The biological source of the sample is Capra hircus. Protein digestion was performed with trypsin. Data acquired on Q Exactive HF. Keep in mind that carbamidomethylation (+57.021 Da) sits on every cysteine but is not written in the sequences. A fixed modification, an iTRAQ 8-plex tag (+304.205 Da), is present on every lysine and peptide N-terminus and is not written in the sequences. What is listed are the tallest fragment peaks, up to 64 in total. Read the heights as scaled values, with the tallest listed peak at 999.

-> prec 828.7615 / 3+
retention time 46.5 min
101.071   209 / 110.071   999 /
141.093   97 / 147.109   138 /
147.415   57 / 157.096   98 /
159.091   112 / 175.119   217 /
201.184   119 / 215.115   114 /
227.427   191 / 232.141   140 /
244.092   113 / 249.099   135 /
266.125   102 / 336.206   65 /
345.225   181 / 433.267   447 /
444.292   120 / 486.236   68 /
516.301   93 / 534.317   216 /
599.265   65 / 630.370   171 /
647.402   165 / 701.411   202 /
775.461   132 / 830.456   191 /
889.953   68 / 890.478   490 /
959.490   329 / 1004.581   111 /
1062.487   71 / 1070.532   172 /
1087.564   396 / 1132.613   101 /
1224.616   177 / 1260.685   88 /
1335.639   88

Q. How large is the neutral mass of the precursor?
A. The m/z less the proton mass (1.00728), all multiplied by 3, is 2483.263 Da.

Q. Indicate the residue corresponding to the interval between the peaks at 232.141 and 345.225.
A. They sit 113.084 apart, and that matches leucine or isoleucine (L/I) (residue mass 113.084).

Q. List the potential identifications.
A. QTLQDIEQHQEEAWVIGR (prob. 0.99)

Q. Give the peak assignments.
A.
m/z 101.071: immonium Q
m/z 110.071: immonium H
m/z 159.091: immonium W
m/z 175.119: y1
m/z 215.115: y2-NH3
m/z 232.141: y2
m/z 244.092: internal QD
m/z 266.125: internal QH
m/z 345.225: y3
m/z 433.267: b1
m/z 444.292: y4
m/z 486.236: internal EAWV
m/z 516.301: b2-H2O
m/z 534.317: b2
m/z 630.370: y5
m/z 647.402: b3
m/z 701.411: y6
m/z 775.461: b4
m/z 830.456: y7
m/z 890.478: b5
m/z 959.490: y8
m/z 1070.532: b15(2+)
m/z 1087.564: y9
m/z 1132.613: b7
m/z 1224.616: y10
m/z 1260.685: b8
m/z 1335.639: y11-NH3

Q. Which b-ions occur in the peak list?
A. b1, b2, b3, b4, b5, b7, b8 and b15.

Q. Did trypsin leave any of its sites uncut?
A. No.

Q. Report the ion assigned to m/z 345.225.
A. The signal at m/z 345.225 is annotated y3: the last 3 residues (IGR), charge 1+.